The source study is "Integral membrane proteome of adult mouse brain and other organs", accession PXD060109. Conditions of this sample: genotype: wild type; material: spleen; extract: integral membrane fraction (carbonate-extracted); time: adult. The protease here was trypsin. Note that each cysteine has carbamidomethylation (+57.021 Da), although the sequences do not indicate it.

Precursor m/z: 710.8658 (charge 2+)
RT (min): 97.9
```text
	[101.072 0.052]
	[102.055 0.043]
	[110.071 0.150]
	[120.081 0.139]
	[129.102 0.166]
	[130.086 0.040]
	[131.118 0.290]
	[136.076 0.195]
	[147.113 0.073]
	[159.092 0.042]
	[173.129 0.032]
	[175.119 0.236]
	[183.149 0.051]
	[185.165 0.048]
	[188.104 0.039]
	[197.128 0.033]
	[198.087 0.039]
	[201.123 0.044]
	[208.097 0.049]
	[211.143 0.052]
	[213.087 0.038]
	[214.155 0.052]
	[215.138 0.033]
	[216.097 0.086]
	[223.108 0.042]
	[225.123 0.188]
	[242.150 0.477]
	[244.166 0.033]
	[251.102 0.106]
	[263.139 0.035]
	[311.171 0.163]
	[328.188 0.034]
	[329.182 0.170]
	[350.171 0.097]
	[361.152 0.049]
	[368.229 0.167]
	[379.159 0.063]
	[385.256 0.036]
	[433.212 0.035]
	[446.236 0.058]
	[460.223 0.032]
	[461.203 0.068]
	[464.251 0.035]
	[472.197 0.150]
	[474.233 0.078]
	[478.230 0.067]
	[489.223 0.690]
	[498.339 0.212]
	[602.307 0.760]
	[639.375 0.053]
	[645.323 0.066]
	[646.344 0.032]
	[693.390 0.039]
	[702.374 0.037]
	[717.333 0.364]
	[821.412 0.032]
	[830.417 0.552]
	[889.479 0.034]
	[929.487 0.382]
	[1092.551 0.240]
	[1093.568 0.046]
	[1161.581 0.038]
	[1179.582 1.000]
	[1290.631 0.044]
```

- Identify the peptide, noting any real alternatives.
  IQSYVLDIPGCR
Confidence: 0.99

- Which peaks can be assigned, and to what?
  [(101.072, "Imm-Q"), (136.076, "Imm-Y"), (175.119, "y1+"), (183.149, "int IP-CO"), (188.104, "int QS-CO"), (198.087, "int QS-H2O"), (211.143, "int IP"), (214.155, "a2+"), (216.097, "int QS"), (223.108, "int SY-CO"), (225.123, "b2-NH3+"), (242.150, "b2+"), (251.102, "int SY"), (263.139, "int YV"), (311.171, "b3-H2O+"), (328.188, "int VLD"), (329.182, "b3+"), (350.171, "int SYV"), (361.152, "int QSY-H2O"), (379.159, "int QSY"), (472.197, "y4-NH3+"), (474.233, "b4-H2O+"), (478.230, "int QSYV"), (489.223, "y4+"), (602.307, "y5+"), (645.323, "y11-H2O++"), (717.333, "y6+"), (830.417, "y7+"), (929.487, "y8+"), (1092.551, "y9+"), (1161.581, "y10-H2O+"), (1179.582, "y10+")]

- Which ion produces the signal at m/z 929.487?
  m/z 929.487 corresponds to y8+, i.e. the last 8 residues (VLDIPGCR), charge 1+.

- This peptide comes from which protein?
  Stabilin-2 (Stab2, Q8R4U0), residues 85 to 96.

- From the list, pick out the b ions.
  b2 and b3.